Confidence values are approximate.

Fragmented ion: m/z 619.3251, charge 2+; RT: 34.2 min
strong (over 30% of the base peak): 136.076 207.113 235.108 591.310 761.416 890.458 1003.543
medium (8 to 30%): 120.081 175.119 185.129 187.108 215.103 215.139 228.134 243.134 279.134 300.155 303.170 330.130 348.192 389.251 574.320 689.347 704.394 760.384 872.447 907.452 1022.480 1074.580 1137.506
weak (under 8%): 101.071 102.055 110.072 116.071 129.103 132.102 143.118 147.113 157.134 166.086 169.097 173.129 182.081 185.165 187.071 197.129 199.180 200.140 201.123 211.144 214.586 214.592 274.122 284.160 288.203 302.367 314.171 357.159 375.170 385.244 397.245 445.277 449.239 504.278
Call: YALEGLSDTLR
Conf.: 99%
Modifications: none | Elemental formula: C54H88N14O19 | Cleavages seen: 10 of 10 | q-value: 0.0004 | Neutral mass: 1236.636 Da | Residues the ladder does not order: none
Fragment matches: 102.06 -> imm. E, 136.08 -> imm. Y, 157.13 -> internal-AL-28, 173.13 -> internal-LS-28, 175.12 -> y1, 185.13 -> internal-AL, 187.07 -> internal-EG, 197.13 -> internal-TL-18, 201.12 -> internal-LS, 207.11 -> a2, 215.14 -> internal-TL, 235.11 -> b2, 243.13 -> internal-LE, 288.20 -> y2, 300.16 -> internal-LEG, 314.17 -> internal-ALE, 348.19 -> b3, 389.25 -> y3, 504.28 -> y4, 591.31 -> y5, 704.39 -> y6, 761.42 -> y7, 872.45 -> y8-18, 890.46 -> y8, 1003.54 -> y9, 1074.58 -> y10

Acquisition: The origin of the sample is Legionella pneumophila. Enzyme: trypsin. MS2 spectra: HCD, acquired on Q Exactive.